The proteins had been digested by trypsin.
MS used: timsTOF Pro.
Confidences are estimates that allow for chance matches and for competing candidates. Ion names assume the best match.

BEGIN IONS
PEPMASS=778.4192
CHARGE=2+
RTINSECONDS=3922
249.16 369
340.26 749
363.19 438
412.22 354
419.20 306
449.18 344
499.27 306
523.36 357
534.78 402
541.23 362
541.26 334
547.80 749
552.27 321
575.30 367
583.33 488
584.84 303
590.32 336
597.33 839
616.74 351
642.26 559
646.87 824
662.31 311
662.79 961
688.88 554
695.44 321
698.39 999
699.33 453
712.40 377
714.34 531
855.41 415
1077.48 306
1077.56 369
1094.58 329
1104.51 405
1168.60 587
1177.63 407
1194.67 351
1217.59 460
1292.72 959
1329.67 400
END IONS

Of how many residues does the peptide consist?
It contains 14 residues.

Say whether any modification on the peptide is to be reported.
No.

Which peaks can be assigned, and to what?
340.26 [b3+]; 363.19 [y4+]; 547.80 [b9++]; 597.33 [b10++]; 646.87 [b11++]; 688.88 [b12-NH3++]; 695.44 [b6+]; 714.34 [y7+]; 1077.56 [b9-NH3+]; 1094.58 [b9+]; 1292.72 [b11+]; 1329.67 [y12+]

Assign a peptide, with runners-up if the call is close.
LLLLNQFHDVVTGS
Estimated confidence: 99%

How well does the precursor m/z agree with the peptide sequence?
-10.8 ppm, based on a calculated m/z of 778.4276.